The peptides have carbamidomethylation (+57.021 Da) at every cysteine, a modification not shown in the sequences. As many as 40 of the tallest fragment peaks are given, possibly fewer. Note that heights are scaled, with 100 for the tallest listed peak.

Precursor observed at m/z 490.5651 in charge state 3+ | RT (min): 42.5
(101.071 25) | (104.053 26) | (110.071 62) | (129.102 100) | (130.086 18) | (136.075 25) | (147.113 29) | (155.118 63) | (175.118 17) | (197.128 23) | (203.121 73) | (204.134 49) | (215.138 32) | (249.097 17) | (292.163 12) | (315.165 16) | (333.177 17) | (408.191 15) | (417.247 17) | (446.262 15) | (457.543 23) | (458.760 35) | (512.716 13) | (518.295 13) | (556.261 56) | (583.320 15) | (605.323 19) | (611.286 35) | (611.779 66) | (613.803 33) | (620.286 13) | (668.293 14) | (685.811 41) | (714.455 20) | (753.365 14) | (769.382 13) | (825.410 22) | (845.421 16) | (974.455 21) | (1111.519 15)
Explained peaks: 147.113 [y1], 204.134 [y2], 333.177 [y3], 446.262 [y4], 583.320 [y5], 292.163 [y5^2], 845.421 [y7], 974.455 [y8], 1111.519 [y9], 556.261 [y9^2], 620.286 [y10^2], 685.811 [y11^2], 457.543 [y11^3], 512.716 [b8^2], 129.102 [y1-H2O], 130.086 [y1-NH3], 315.165 [y3-H2O], 611.286 [y10-H2O^2], 611.779 [y10-NH3^2], 203.121 [a2], 101.071 [immonium Q], 104.053 [immonium M], 110.071 [immonium H]
Best hit: VMQHEFDHLEGK
ID confidence: very strong
Alternatives: none
Molecular formula: C64H96N18O20S
Intensity explained: 66%
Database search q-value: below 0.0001
Residues the ladder does not order: F6-D7
Probable second peptide in the scan: ELSGEKGYSTLER, charge 3, m/z 490.25; its peaks: 175.118 [y1], 417.247 [y3], 518.295 [y4], 605.323 [y5], 825.410 [y7]

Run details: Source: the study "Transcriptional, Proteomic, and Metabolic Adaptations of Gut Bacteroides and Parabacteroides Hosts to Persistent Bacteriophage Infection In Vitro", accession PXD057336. Digestion was done with trypsin. Acquisition: HCD on Orbitrap Exploris 480.